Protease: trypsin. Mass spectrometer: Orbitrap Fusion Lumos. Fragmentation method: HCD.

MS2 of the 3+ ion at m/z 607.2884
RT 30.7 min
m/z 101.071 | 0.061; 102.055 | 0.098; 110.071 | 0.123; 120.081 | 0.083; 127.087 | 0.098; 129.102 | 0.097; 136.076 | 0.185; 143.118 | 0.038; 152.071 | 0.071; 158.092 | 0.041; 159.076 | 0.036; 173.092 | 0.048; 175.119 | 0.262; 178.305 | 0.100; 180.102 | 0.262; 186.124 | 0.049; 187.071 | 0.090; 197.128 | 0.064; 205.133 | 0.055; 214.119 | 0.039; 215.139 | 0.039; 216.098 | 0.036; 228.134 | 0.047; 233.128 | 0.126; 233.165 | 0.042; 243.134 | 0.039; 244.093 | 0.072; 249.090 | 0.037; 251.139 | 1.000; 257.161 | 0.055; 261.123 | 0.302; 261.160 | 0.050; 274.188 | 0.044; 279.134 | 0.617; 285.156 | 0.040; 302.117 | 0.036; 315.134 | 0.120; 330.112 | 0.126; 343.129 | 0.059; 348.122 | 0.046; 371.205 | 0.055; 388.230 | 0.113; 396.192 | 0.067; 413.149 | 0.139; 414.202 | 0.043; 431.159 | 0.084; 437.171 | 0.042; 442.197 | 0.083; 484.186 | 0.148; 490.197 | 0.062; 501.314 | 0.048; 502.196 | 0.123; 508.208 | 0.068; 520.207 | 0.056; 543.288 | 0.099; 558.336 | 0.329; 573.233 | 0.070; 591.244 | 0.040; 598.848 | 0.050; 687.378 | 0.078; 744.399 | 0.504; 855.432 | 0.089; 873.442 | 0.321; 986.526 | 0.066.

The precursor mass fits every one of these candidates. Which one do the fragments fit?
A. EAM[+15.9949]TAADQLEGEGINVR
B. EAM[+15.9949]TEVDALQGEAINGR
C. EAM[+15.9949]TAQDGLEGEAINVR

Best fit: A

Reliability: 99%
Fragment ions: 101.071 -> immonium Q, 102.055 -> a1, 158.092 -> y1-NH3, 173.092 -> a2, 175.119 -> y1, 244.093 -> internal GEG, 257.161 -> y2-NH3, 274.188 -> y2, 285.156 -> internal GIN, 330.112 -> b3-H2O, 348.122 -> b3, 371.205 -> y3-NH3, 388.230 -> y3, 431.159 -> b4-H2O, 501.314 -> y4, 502.196 -> b5-H2O, 520.207 -> b5, 558.336 -> y5, 573.233 -> b6-H2O, 591.244 -> b6, 687.378 -> y6, 744.399 -> y7, 855.432 -> y8-H2O, 873.442 -> y8, 986.526 -> y9